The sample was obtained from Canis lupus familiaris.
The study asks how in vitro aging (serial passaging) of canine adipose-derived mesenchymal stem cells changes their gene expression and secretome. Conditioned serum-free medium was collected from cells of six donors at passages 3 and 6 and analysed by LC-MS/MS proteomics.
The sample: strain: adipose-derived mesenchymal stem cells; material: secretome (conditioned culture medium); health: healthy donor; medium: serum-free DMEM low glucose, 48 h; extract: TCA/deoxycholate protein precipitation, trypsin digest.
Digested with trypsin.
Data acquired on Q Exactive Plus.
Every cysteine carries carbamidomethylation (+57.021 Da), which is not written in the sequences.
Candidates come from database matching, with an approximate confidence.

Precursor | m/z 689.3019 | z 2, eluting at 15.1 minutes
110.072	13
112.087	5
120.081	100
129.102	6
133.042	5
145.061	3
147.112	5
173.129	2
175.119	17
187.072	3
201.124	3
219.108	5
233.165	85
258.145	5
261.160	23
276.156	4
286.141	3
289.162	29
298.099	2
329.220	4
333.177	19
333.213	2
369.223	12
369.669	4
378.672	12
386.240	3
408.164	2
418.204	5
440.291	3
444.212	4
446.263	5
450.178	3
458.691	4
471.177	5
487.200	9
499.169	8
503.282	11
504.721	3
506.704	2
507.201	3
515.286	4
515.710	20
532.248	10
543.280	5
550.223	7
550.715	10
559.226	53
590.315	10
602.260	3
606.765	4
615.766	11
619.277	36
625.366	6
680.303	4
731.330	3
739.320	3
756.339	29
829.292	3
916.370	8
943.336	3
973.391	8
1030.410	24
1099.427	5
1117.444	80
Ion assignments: [(175.12, "y1+ +R"), (289.16, "y2+ +N"), (418.20, "y3+ +E"), (532.25, "y4+ +N"), (619.28, "y5+ +S"), (756.34, "y6+ +H"), (378.67, "y6++"), (916.37, "y7+ +C"), (458.69, "y7++"), (973.39, "y8+ +G"), (487.20, "y8++"), (1030.41, "y9+ +G"), (515.71, "y9++"), (1117.44, "y10+ +S"), (559.23, "y10++"), (615.77, "y11++ +L"), (261.16, "b2+ +FL"), (369.67, "y6-H2O++"), (450.18, "y7-NH3++"), (506.70, "y9-H2O++"), (507.20, "y9-NH3++"), (1099.43, "y10-H2O+"), (550.22, "y10-H2O++"), (550.72, "y10-NH3++"), (606.77, "y11-H2O++"), (233.17, "a2+"), (680.30, "prec-H2O++"), (145.06, "int SG"), (173.13, "int LS-CO"), (201.12, "int LS"), (258.15, "int LSG"), (298.10, "int CH"), (499.17, "int CHSN"), (110.07, "immonium H"), (112.09, "immonium R-NH3"), (120.08, "immonium F"), (133.04, "immonium C(cam)")]
Sequence: FLSGGCHSNENR (very high)
PTMs: only the fixed ones
Chemical formula: C55H84N20O20S
Monoisotopic mass: 1376.5891 Da
Share of listed intensity explained: 82%
Bonds covered: 11 of 11
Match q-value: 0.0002
Source protein: Tissue factor pathway inhibitor (TFPI2, A0A8C0S961)
Position in protein: 125-136
Measured neutral mass: 1376.589 Da